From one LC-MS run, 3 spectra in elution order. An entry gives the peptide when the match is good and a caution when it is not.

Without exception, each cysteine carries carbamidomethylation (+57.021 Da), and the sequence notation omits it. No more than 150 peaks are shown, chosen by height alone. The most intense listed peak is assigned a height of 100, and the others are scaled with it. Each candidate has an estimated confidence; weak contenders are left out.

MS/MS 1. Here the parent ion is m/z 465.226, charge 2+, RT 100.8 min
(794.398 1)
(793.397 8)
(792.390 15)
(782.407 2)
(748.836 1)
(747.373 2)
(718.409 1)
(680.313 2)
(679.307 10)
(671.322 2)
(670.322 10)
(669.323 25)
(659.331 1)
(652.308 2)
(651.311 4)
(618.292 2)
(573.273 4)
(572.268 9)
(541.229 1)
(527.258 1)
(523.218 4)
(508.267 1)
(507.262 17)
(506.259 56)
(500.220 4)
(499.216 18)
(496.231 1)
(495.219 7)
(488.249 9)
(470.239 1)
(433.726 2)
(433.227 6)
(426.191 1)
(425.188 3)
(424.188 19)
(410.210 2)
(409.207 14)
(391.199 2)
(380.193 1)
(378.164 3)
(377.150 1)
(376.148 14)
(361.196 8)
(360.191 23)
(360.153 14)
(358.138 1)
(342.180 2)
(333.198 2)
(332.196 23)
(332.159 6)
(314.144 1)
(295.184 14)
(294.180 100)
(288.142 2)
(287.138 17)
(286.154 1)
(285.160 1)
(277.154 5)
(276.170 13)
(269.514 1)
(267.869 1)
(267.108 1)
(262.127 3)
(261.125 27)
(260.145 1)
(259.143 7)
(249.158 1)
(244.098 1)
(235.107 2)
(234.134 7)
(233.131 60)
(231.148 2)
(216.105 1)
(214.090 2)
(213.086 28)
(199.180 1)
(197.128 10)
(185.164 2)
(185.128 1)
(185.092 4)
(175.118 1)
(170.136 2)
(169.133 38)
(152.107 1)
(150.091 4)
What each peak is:
294.180 y2
409.207 y3
506.259 y4
669.323 y5
782.407 y6
261.125 b2
424.188 b3
276.170 y2-H2O
277.154 y2-NH3
391.199 y3-H2O
488.249 y4-H2O
651.311 y5-H2O
197.128 b2-CH4SO
360.191 b3-CH4SO
572.268 b5-CH4SO
233.131 a2
433.227 precursor-CH4SO++
185.092 internal-PD-CO
213.086 internal-PD
360.153 internal-PDF
376.148 internal-YPD
523.218 internal-YPDF
214.090 internal-PD iso1
234.134 a2 iso1
262.127 b2 iso1
295.184 y2 iso1
361.196 b3-CH4SO iso1
377.150 internal-YPD iso1
410.210 y3 iso1
425.188 b3 iso1
426.191 b3 iso2
433.726 precursor-CH4SO++ iso1
507.262 y4 iso1
508.267 y4 iso2
573.273 b5-CH4SO iso1
670.322 y5 iso1
671.322 y5 iso2
Peptide call: M[Oxidation]LYPDFK (highly likely)
Bonds covered: 5 of 6

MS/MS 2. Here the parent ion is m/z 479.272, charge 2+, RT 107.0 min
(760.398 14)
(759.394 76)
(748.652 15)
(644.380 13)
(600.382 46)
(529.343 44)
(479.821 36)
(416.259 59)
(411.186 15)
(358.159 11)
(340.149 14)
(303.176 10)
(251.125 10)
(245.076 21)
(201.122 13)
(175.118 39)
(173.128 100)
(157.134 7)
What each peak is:
175.118 y1
303.176 y2
416.259 y3
529.343 y4
600.382 y5
245.076 b2
358.159 b3
340.149 b3-H2O
411.186 b4-H2O
Peptide call: EDLAILQR (highly likely)
Bonds covered: 6 of 7

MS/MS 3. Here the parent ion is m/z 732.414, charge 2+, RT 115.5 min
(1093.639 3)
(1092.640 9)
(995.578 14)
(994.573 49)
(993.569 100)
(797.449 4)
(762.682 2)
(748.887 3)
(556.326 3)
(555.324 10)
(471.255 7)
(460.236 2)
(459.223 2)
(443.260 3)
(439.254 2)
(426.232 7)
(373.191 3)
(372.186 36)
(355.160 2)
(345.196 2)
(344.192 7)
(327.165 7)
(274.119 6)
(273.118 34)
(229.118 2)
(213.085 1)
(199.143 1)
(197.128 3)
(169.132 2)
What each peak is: none made
Peptide call: none found

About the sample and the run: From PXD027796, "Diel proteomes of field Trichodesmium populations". Field populations of the nitrogen-fixing cyanobacterium Trichodesmium were sampled over a diel cycle in the subtropical Atlantic to follow day-night oscillations of the proteome. Colonies were collected in biological triplicate at several time points, and the study asks how photosynthesis and nitrogen fixation can occur together during the day. Digest: trypsin. Instrument for these spectra: Q Exactive HF.